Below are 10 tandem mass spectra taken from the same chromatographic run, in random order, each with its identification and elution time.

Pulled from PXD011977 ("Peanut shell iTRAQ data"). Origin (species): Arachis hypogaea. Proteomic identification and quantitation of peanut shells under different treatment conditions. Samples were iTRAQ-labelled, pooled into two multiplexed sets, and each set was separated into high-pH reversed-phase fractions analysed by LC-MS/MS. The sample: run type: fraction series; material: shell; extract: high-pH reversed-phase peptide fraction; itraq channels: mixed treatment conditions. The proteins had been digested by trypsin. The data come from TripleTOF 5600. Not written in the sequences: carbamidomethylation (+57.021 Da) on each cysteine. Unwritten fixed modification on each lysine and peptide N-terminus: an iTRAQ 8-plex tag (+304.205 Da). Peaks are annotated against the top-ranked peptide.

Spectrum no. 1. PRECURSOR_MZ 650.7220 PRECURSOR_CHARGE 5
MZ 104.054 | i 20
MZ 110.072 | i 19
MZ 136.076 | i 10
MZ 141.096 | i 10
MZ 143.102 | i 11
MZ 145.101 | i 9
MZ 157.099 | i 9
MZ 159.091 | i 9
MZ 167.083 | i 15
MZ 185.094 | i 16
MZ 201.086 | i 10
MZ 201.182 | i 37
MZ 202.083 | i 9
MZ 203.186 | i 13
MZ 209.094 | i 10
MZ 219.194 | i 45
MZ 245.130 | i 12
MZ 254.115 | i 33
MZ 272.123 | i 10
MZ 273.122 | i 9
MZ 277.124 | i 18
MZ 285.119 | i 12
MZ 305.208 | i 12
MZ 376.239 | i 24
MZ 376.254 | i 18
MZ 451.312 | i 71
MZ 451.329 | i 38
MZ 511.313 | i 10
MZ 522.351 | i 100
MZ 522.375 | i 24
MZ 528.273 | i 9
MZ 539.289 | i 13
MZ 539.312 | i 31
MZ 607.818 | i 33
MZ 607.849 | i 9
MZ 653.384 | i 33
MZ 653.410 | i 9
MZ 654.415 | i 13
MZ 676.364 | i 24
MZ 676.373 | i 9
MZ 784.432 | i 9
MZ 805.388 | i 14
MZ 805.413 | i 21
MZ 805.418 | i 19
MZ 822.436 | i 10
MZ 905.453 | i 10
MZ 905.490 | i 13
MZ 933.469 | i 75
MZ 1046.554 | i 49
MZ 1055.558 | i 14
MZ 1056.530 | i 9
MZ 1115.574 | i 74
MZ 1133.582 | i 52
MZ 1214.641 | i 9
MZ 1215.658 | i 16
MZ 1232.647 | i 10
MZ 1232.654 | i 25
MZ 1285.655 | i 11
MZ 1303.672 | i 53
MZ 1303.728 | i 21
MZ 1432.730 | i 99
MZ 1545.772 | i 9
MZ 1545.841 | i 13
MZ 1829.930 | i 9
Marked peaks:
imm. M	104.054
imm. H	110.072
imm. Y	136.076
AE internal	201.086
NS internal	202.083
PSS-H2O internal	254.115
PSS internal	272.123
b1	376.254
y1	451.312
a2	511.313
y2	522.351
y7²⁺	528.273
b2	539.312
b8-H2O²⁺	607.818
y3	653.384
b3	676.373
y4	784.432
b4	805.413
b5	933.469
b6	1046.554
y7	1055.558
b7-H2O	1115.574
b7	1133.582
b8-H2O	1214.641
b8	1232.654
b9	1303.672
b10	1432.730
b11	1545.841
b14-H2O	1829.930
Candidate peptides: {"AYHEQLSVAEITNSAFEPSSMMAK": "99%"}
Recorded at 35.6 min

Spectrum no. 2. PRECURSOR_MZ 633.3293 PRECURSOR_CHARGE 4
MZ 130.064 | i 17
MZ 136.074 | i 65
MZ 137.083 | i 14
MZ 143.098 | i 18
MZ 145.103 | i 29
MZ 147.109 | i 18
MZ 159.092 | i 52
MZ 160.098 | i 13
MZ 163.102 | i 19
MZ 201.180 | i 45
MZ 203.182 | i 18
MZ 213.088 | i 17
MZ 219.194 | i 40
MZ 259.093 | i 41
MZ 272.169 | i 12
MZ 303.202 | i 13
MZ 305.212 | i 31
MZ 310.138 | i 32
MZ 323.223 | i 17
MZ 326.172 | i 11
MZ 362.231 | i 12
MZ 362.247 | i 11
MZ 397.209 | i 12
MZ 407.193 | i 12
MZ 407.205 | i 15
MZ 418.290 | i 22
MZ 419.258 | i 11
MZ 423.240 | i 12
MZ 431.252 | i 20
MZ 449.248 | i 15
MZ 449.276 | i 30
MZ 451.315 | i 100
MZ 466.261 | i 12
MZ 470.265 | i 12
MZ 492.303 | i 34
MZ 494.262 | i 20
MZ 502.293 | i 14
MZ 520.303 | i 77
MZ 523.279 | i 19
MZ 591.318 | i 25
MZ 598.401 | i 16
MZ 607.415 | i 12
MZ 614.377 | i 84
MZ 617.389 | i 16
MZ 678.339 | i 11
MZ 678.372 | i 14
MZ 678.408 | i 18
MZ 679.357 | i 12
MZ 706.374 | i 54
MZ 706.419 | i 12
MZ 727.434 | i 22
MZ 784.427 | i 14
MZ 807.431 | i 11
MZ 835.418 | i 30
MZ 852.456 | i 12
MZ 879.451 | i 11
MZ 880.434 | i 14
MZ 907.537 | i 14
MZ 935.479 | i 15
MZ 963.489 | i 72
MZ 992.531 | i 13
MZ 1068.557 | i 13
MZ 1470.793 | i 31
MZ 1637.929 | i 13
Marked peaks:
imm. Y	136.074
imm. W	159.092
whole tag	305.212
PPD internal	310.138
b1	362.231
b2-H2O	431.252
y1	451.315
a3	492.303
b3-H2O	502.293
b3	520.303
y2	614.377
y9-H2O²⁺	678.372
b4	706.374
y11²⁺	784.427
b5	835.418
a6	935.479
b6	963.489
y10	1470.793
Candidate peptides: {"GSAWEQPPPDLASYLYK": "99%"}
Recorded at 40.2 min

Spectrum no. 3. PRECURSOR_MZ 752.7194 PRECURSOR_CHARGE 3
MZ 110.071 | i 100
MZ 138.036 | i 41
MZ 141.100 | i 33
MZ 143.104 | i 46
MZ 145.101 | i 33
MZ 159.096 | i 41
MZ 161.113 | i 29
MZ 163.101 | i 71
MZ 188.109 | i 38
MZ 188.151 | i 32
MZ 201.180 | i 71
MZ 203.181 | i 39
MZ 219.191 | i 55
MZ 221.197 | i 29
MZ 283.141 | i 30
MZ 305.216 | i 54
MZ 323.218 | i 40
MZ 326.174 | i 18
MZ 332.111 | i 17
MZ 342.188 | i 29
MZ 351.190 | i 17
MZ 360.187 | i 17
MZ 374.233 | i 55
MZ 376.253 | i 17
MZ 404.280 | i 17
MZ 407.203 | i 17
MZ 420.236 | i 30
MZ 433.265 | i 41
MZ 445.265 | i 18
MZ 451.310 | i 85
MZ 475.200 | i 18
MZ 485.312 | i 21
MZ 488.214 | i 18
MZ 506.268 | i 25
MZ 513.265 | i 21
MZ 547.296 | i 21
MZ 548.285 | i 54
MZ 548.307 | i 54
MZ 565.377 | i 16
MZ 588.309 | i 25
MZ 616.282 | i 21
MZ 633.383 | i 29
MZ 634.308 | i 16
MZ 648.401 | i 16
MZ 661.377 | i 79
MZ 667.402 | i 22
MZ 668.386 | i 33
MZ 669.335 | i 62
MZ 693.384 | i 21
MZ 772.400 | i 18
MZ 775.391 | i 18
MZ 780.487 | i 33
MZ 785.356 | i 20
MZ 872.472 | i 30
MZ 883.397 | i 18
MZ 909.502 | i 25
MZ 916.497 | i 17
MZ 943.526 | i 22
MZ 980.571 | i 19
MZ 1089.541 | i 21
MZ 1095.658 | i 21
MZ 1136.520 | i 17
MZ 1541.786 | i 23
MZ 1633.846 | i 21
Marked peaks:
b1	433.265
y1	451.310
b2	548.307
a3	633.383
b3	661.377
y3	667.402
y4	780.487
b5	872.472
y5	909.502
b6	943.526
Candidate peptides: {"QDLPNAMSVSEITDK": "99%"}
Recorded at 15.9 min

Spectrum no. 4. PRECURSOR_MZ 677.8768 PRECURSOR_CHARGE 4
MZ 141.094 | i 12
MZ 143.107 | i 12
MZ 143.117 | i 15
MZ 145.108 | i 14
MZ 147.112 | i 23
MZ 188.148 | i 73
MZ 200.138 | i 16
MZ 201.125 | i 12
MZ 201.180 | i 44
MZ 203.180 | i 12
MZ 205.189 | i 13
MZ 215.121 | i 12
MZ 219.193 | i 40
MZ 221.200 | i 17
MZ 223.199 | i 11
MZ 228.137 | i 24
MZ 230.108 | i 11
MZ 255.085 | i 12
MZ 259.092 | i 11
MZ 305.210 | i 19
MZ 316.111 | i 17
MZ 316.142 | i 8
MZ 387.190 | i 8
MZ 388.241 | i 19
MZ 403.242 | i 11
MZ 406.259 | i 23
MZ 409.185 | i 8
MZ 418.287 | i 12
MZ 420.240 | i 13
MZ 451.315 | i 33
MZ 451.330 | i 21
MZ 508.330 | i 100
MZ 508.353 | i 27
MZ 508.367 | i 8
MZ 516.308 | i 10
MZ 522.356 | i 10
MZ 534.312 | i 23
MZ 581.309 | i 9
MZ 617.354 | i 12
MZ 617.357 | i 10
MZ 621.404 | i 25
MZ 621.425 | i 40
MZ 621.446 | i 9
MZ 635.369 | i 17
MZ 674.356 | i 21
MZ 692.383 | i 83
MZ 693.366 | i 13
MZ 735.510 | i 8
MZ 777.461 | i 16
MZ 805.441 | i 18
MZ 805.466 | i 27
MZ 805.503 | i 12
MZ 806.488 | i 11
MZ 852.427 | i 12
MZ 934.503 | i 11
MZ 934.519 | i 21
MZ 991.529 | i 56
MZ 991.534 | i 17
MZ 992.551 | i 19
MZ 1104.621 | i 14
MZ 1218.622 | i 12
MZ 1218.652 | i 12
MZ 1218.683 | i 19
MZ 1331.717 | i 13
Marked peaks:
whole tag	305.210
AED internal	316.111
b1	406.259
y1	451.315
y2	508.330
b2-H2O	516.308
b2	534.312
b3-H2O	617.357
y3	621.425
b3	635.369
b4	692.383
b5	805.466
b6	934.519
b7	991.534
b8	1104.621
b9	1218.652
Candidate peptides: {"TQTGIEGLNIAEDVTQLIGK": "99%"}
Recorded at 56.0 min

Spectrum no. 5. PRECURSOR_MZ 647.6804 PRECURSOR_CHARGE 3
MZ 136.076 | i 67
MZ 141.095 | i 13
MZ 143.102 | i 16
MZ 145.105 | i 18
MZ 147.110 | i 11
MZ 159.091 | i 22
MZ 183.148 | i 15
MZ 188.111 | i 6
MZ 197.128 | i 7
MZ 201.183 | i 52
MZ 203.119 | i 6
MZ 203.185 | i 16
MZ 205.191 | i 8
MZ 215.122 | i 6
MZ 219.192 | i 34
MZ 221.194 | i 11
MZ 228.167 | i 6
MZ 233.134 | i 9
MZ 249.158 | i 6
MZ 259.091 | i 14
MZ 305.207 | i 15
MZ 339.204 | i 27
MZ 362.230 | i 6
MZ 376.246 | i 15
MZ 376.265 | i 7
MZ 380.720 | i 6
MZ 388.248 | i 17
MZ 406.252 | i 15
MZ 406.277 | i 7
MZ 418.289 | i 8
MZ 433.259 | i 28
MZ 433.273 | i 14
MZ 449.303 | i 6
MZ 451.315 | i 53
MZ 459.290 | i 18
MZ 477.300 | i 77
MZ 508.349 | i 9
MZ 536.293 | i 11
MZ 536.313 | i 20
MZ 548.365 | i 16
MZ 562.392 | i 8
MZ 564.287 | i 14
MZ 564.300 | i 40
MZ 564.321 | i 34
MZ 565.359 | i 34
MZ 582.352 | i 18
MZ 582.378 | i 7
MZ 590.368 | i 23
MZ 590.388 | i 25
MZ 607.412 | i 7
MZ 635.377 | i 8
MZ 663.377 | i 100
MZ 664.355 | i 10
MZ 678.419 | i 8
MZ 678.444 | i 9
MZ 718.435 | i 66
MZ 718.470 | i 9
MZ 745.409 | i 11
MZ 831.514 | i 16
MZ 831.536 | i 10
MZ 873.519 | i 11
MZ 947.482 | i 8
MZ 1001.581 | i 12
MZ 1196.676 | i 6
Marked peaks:
imm. Y	136.076
b1	406.252
a2	449.303
y1	451.315
b2-H2O	459.290
b2	477.300
a3	562.392
y2	582.352
b3	590.388
b4	718.435
y3	745.409
b5	831.514
y5	947.482
Candidate peptides: {"TAIQIYSDYMK": "99%"}
Recorded at 29.7 min

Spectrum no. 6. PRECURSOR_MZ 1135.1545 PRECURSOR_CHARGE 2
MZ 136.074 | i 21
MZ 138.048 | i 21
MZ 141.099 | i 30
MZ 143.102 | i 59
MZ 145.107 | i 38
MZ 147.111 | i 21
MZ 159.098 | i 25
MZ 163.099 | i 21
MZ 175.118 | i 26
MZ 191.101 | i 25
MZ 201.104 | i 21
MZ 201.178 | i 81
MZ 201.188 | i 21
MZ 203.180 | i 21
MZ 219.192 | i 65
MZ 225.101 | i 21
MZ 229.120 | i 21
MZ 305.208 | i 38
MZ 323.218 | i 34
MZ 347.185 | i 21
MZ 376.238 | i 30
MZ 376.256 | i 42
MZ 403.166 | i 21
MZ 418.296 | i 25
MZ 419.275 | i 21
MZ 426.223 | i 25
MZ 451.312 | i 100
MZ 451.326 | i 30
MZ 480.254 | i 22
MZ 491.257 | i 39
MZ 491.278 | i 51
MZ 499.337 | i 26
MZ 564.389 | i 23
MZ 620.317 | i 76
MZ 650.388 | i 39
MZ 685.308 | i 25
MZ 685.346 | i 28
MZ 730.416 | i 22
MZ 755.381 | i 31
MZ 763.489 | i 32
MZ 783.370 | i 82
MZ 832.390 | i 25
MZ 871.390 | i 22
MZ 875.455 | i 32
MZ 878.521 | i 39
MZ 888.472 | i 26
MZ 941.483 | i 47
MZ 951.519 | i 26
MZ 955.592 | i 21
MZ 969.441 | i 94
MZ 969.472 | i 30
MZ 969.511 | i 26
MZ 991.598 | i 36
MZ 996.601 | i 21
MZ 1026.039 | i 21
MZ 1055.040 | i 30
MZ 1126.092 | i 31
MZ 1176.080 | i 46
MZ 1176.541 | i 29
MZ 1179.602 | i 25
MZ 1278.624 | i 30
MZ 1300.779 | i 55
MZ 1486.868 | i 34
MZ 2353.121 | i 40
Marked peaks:
imm. Y	136.074
b1	376.256
y1	451.312
b2	491.278
b3	620.317
a4	755.381
y4	763.489
b4	783.370
y5	878.521
b5	969.472
y6	991.598
b7	1179.602
y10	1486.868
Candidate peptides: {"ADEYWPLVLDIAQK": "99%"}
Recorded at 53.1 min

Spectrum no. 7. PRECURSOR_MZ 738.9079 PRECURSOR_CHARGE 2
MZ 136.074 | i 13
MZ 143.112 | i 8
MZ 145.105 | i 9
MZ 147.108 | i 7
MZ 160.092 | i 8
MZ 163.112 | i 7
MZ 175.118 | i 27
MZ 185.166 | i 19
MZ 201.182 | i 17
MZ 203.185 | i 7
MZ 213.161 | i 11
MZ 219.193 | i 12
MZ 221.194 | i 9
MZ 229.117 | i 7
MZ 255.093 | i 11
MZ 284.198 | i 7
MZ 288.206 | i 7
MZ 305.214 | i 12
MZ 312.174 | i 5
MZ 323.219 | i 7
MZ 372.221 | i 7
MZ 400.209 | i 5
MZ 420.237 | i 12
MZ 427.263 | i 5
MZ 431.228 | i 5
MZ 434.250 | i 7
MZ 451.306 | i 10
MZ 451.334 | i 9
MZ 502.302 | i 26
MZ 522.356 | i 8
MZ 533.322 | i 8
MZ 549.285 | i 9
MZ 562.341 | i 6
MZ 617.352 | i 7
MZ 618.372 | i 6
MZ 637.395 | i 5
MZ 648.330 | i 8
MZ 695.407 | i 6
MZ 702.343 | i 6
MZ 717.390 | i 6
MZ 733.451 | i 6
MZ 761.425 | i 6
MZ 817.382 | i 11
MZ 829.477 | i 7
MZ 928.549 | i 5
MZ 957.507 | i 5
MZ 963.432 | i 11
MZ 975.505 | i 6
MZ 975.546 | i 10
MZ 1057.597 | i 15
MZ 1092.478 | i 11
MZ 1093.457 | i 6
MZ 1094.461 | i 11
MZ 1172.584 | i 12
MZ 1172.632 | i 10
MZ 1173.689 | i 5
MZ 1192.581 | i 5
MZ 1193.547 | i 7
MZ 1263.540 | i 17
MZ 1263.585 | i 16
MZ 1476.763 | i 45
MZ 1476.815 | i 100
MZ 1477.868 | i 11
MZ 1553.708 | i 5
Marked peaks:
y1	175.118
whole tag	305.214
b1	420.237
y4	502.302
b2	549.285
b4	761.425
y7	829.477
y8	928.549
b6-H2O	957.507
b6	975.546
y9	1057.597
Candidate peptides: {"DEVIVDLVDR": "99%"}
Recorded at 36.3 min

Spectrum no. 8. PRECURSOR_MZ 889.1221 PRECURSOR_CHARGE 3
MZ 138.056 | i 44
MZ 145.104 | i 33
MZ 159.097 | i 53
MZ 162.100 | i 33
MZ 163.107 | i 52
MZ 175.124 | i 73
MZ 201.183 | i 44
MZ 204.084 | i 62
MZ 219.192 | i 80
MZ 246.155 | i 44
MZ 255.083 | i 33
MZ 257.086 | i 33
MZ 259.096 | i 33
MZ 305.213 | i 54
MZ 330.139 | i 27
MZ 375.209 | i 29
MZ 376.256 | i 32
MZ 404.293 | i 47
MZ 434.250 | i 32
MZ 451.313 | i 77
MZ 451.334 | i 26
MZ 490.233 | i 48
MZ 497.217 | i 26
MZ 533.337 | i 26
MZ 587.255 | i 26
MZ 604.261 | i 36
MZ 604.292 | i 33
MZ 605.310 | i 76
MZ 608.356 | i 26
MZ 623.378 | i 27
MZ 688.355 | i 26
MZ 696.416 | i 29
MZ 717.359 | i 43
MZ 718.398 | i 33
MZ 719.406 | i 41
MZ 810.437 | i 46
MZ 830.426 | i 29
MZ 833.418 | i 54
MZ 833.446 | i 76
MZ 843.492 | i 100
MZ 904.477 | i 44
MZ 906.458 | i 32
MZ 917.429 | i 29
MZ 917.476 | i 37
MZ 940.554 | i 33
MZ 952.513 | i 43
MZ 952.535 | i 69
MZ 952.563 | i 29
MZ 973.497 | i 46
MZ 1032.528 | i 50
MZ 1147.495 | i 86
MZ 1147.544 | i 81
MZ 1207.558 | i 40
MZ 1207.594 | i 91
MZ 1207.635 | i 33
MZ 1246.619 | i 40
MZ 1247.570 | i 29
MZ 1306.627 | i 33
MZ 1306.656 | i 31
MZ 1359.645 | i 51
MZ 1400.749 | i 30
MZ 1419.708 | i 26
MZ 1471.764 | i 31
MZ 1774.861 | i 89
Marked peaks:
y2	246.155
whole tag	305.213
y4	490.233
y5	604.261
b4	605.310
y6	717.359
b5	718.398
y7	830.426
b6	833.418
b7	904.477
y8	917.476
b8-H2O	973.497
y10	1147.544
b10	1207.558
b11	1306.656
y12	1359.645
b12	1419.708
Candidate peptides: {"GAGDIDASTDVLVDDSLLNDEAR": "99%"}
Recorded at 38.2 min

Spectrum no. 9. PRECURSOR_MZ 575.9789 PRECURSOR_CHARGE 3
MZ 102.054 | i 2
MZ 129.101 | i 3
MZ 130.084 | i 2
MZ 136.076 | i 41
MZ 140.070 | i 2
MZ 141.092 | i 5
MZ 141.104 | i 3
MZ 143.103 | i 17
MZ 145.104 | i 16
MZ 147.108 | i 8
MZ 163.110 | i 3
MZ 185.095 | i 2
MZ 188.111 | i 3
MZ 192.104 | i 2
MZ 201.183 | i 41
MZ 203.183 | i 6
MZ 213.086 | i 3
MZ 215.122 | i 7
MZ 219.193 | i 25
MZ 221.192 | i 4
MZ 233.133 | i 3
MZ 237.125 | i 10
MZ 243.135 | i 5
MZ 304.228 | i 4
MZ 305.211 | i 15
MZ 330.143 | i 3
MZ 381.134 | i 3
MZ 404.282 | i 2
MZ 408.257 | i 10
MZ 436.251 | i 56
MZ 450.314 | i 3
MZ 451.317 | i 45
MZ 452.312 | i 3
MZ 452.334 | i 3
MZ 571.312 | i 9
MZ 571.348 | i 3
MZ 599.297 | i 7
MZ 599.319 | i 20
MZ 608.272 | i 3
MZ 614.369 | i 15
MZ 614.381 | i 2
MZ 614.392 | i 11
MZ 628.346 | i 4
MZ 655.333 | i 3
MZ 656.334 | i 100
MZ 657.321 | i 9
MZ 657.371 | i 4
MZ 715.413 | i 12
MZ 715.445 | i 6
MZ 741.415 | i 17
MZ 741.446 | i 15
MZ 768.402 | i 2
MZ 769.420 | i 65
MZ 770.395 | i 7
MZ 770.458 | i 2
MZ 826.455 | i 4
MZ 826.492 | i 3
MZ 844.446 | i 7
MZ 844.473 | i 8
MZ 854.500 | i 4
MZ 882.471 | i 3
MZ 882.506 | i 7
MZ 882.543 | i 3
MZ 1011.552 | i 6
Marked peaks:
imm. E	102.054
imm. Y	136.076
IE internal	243.135
whole tag	305.211
a1	408.257
b1	436.251
y1	451.317
b2	599.319
y2	614.381
a3	628.346
b3	656.334
b4	769.420
y4-H2O	826.455
y4	844.473
b5	882.506
b6	1011.552
Candidate peptides: {"MYGLIETYK": "99%"}
Recorded at 35.4 min

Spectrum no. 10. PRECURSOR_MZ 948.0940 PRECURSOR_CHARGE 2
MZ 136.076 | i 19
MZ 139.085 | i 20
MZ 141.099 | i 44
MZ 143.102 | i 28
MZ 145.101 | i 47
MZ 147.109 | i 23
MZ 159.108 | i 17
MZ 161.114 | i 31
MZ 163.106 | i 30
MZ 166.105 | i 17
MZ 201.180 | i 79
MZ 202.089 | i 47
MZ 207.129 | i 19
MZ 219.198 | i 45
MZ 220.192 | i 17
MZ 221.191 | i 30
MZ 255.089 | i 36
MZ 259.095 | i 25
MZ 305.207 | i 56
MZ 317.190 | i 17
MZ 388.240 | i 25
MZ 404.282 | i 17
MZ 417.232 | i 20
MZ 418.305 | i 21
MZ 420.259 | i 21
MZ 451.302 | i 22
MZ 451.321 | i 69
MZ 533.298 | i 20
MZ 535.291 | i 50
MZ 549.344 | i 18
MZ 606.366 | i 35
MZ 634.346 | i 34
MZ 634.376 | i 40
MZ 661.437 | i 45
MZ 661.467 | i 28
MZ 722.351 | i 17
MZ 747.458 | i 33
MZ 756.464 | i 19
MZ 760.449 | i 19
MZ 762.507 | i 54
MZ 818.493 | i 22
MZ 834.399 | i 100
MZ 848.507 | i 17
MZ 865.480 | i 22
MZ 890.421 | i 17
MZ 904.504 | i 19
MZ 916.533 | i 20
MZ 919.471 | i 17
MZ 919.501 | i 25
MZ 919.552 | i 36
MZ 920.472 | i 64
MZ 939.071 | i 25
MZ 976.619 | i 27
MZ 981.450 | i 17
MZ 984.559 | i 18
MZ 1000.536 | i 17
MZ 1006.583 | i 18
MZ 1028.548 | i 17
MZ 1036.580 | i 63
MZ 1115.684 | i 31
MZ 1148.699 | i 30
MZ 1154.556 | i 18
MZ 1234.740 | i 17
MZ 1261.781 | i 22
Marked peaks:
y1	451.321
a3	606.366
b3	634.376
y3	661.467
b4	747.458
y4	762.507
b5	818.493
b6	919.552
precursor-H2O²⁺	939.071
y6	976.619
b8-H2O	1115.684
y8	1148.699
b9	1234.740
y9	1261.781
Candidate peptides: {"TEVLATTITPLK": "99%"}
Recorded at 29.9 min